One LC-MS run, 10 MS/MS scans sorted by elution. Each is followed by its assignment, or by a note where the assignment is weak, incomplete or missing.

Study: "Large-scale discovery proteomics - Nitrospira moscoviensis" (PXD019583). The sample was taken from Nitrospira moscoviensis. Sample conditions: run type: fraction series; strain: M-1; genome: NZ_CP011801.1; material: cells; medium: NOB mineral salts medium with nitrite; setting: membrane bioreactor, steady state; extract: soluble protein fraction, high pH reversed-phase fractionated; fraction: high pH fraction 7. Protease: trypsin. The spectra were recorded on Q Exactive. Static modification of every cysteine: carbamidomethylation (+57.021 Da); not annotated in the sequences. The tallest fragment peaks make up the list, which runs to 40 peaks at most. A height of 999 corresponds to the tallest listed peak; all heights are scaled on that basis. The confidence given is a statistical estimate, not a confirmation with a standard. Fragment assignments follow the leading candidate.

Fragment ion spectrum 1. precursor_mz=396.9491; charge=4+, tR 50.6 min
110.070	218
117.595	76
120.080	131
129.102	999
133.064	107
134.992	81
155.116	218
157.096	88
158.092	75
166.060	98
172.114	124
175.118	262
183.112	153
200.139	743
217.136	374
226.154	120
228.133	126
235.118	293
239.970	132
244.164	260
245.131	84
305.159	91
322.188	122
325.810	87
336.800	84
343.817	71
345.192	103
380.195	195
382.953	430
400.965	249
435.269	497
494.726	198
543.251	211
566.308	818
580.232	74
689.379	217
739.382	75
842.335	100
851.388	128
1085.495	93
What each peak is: 244.16 = y2 +PK | 851.39 = y6 | 494.73 = y7^2 +H | 1085.50 = y8 +P | 543.25 = y8^2 | 157.10 = b2 +VG | 226.15 = y2-H2O | 129.10 = a2 | 842.34 = int(PHFCYH) | 110.07 = imm H | 120.08 = imm F
Possible identities:
  VGVMIPHFCYHPK [0.90]
Share of listed intensity explained: 30%; Species: Nitrospira moscoviensis; Order not fixed by the main ion series: V1-G2, V3-I5, F8-H11, P12-K13

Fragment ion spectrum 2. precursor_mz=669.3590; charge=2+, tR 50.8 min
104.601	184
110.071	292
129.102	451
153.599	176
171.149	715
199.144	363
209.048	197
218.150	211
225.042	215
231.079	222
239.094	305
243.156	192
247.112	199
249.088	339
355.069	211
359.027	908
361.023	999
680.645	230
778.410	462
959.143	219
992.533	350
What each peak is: 218.15 = y2 +AK | 778.41 = y8 | 992.53 = y10 +TL | 199.14 = b2 +VV | 129.10 = y1-H2O | 171.15 = a2
Possible identities:
  VVM[Oxidation]TLSGAMTIAK [0.90]
Share of listed intensity explained: 34%; Species: Nitrospira moscoviensis; Order not fixed by the main ion series: T4-L5, S6-I11, A12-K13

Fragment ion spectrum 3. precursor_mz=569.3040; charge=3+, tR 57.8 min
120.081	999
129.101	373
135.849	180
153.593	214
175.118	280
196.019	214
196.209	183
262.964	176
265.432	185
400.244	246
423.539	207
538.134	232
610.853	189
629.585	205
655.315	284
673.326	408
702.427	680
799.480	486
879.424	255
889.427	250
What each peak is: 175.12 = y1 +R | 702.43 = y6 | 799.48 = y7 +P | 400.24 = y7^2 | 673.33 = b6 | 655.32 = b6-H2O | 120.08 = imm F
Possible identities:
  RTAQESFSPPAFIVR [0.90]
Share of listed intensity explained: 54%; Species: Nitrospira moscoviensis; Order not fixed by the main ion series: R1-S6, F7-S8, P10-V14

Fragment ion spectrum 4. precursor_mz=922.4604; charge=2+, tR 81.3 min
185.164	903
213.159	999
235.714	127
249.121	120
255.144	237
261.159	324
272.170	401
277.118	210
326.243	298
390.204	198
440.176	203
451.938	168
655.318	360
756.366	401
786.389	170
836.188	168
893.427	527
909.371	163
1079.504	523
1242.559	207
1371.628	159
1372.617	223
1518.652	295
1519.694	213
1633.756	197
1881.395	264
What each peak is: 272.17 = y2 +PR | 655.32 = y5 +GYY | 756.37 = y6 +T | 893.43 = y7 +H | 1079.50 = y8 +W | 1242.56 = y9 +Y | 213.16 = b2 +VI | 326.24 = b3 +L | 255.14 = y2-NH3 | 185.16 = a2 | 249.12 = int(FE-CO) | 261.16 = int(LF) | 277.12 = int(FE) | 390.20 = int(LFE)
Possible identities:
  VILFEYWHTGYYPR [0.99]
Share of listed intensity explained: 71%; Species: Nitrospira moscoviensis; Order not fixed by the main ion series: V1-I2, F4-E5, G10-Y12, P13-R14

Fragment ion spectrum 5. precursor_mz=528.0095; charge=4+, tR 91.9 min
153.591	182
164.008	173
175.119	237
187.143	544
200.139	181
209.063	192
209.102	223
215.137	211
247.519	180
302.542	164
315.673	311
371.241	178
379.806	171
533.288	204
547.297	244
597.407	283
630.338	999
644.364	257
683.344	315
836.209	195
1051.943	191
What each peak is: 175.12 = y1 +R | 533.29 = y4 +MNL | 630.34 = y5 +P | 315.67 = y5^2 | 209.10 = b2 +HA
Possible identities:
  HADGFFKDVDSFLPMNLR [0.60]
  anything else [0.40]

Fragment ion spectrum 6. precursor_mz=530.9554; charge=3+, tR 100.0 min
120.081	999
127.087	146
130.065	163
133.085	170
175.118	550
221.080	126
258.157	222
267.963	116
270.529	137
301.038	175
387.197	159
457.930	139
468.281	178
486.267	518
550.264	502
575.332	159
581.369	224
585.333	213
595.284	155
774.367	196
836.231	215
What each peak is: 175.12 = y1 +R | 550.26 = y4 +VEM[Oxidation] | 468.28 = b5 | 581.37 = b6 +L | 258.16 = y2-CH4SO | 387.20 = y3-CH4SO | 486.27 = y4-CH4SO | 585.33 = y5-CH4SO | 120.08 = imm F
Possible identities:
  LPISGLVDFVVEM[Oxidation]R [0.90]
Share of listed intensity explained: 65%; Species: Nitrospira moscoviensis; Order not fixed by the main ion series: L1-G5, V7-V10, V11-M13

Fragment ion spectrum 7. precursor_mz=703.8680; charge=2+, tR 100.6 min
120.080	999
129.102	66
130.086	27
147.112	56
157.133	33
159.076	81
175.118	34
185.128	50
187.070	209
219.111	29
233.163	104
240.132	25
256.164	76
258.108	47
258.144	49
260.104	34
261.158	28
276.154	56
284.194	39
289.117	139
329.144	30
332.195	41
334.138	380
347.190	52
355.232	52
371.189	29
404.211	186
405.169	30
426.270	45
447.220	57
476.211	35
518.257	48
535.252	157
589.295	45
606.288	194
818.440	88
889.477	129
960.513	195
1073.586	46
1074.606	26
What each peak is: 147.11 = y1 +K | 276.15 = y2 +E | 347.19 = y3 +A | 404.21 = y4 +G | 535.25 = y5 +M | 606.29 = y6 +A | 818.44 = y8 +LV | 889.48 = y9 +A | 960.51 = y10 +A | 1073.59 = y11 +I | 187.07 = b2 +DA | 334.14 = b3 +F | 447.22 = b4 +I | 518.26 = b5 +A | 589.30 = b6 +A | 129.10 = y1-H2O | 130.09 = y1-NH3 | 258.14 = y2-H2O | 159.08 = a2 | 157.13 = int(IA-CO) | 185.13 = int(IA) | 219.11 = int(AF) | 233.16 = int(FI-CO) | 256.16 = int(IAA) | 258.11 = int(GAE) | 260.10 = int(AMG) | 261.16 = int(FI) | 284.19 = int(ALV) | 332.20 = int(AFI) | 355.23 = int(AALV) | 120.08 = imm F
Possible identities:
  DAFIAALVAMGAEK [0.99]
Share of listed intensity explained: 90%; Species: Nitrospira moscoviensis; Order not fixed by the main ion series: D1-A2, L7-V8

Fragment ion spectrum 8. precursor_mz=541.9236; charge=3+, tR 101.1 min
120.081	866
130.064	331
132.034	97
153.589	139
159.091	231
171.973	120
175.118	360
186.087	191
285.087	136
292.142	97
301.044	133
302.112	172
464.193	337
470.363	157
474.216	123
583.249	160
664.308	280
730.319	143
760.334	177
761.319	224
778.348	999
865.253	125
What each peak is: 175.12 = y1 +R | 464.19 = y3 +CE | 664.31 = y5 +SL | 778.35 = y6 +N | 302.11 = b2 +WD | 760.33 = y6-H2O | 761.32 = y6-NH3 | 583.25 = b5-NH3 | 730.32 = b6-NH3 | 186.09 = int(AN) | 120.08 = imm F | 159.09 = imm W
Possible identities:
  WDIANFVNSLCER [0.90]
Share of listed intensity explained: 74%; Species: Nitrospira moscoviensis; Order not fixed by the main ion series: W1-D2, I3-V7, S9-L10, C11-E12

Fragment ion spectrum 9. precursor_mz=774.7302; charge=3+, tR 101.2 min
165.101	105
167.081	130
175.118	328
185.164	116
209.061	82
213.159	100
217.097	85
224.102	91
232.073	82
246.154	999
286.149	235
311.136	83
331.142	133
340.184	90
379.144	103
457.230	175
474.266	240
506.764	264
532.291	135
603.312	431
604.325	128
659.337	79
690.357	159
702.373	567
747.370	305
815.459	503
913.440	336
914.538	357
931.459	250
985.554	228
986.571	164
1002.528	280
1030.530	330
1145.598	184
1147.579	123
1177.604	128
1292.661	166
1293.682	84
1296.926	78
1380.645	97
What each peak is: 175.12 = y1 +R | 246.15 = y2 +A | 474.27 = y4 +LD | 603.31 = y5 +E | 702.37 = y6 +V | 815.46 = y7 +L | 914.54 = y8 +V | 985.55 = y9 +A | 1145.60 = y10 +C | 1292.66 = y11 +F | 532.29 = b4 | 690.36 = b6 +AS | 747.37 = b7 +G | 931.46 = b9 +PS | 1030.53 = b10 +V | 1177.60 = b11 +F | 913.44 = b9-H2O | 457.23 = b9-H2O^2 | 506.76 = b10-H2O^2 | 1002.53 = a10 | 185.16 = int(VL-CO) | 213.16 = int(VL) | 232.07 = int(CA) | 331.14 = int(CAV) | 379.14 = int(FCA)
Possible identities:
  RFEVASGPSVFCAVLVELDAR [0.99]
Share of listed intensity explained: 81%; Species: Nitrospira moscoviensis; Order not fixed by the main ion series: R1-V4, A5-S6, P8-S9, L18-D19

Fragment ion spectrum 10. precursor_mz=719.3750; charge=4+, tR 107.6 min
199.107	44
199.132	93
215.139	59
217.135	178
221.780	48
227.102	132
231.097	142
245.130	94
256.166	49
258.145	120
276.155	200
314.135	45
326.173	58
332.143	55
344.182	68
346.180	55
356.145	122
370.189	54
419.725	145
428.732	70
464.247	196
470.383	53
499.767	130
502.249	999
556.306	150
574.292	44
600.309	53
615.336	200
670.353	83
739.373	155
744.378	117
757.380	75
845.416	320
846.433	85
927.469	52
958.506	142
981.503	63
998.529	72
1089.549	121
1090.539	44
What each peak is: 276.16 = y2 +EK | 502.25 = y4 +PE | 615.34 = y5 +I | 744.38 = y6 +E | 845.42 = y7 +T | 958.51 = y8 +I | 1089.55 = y9 +M | 670.35 = b7 | 757.38 = b8 +S | 998.53 = b11 +VAA | 258.15 = y2-H2O | 739.37 = b8-H2O | 981.50 = b11-NH3 | 199.11 = int(PE-CO) | 215.14 = int(LT) | 217.14 = int(LM-CO) | 227.10 = int(PE) | 231.10 = int(TE) | 245.13 = int(LM) | 256.17 = int(AAL) | 314.14 = int(TTE-H2O) | 326.17 = int(ITE-H2O) | 332.14 = int(TTE) | 344.18 = int(ITE) | 346.18 = int(MLT) | 356.15 = int(PEE)
Possible identities:
  TALQNAASVAALMLTTEVMITEIPEEK [0.90]
Share of listed intensity explained: 76%; Species: Nitrospira moscoviensis; Order not fixed by the main ion series: T1-A7, V9-A11, L12-V18, P24-E25, E26-K27